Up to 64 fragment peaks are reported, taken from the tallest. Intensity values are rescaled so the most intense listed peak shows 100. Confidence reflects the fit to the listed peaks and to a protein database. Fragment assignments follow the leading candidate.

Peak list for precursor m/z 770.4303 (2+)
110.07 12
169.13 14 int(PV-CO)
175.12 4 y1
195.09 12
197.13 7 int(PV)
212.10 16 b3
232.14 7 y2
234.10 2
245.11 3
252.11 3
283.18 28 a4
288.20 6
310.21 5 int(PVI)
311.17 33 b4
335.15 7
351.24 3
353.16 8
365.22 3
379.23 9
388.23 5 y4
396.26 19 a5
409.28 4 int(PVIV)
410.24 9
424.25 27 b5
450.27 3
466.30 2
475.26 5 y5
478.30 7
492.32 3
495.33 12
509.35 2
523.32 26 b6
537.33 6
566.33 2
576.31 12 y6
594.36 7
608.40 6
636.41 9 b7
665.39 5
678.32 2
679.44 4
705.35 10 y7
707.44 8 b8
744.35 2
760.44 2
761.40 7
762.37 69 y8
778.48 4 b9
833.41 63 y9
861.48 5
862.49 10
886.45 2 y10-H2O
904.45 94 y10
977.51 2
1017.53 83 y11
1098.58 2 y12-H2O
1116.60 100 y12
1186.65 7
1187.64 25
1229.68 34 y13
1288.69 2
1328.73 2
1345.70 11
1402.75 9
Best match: GGPVIVLAAGETSGVGR
Assignment confidence: 99%
Elemental formula: C66H114N20O22
Share of listed intensity explained: 76%
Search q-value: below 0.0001
Protein match: Uncharacterized protein (SMACR_01511, A0A8S8ZJU7)
Location: 97-113
Residues the ladder does not order: G1-P3, G14-V15

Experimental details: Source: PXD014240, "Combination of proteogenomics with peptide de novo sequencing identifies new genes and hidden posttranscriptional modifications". Organism(s): Sordaria macrospora. Experimental condition: strain: R19027 (wild type); genotype: wild type; genome: PRJNA391581; material: mycelium; time: 7 days; medium: BMM liquid medium; method: trypsin digestion, pH 8. The peptides come from proteins digested with trypsin.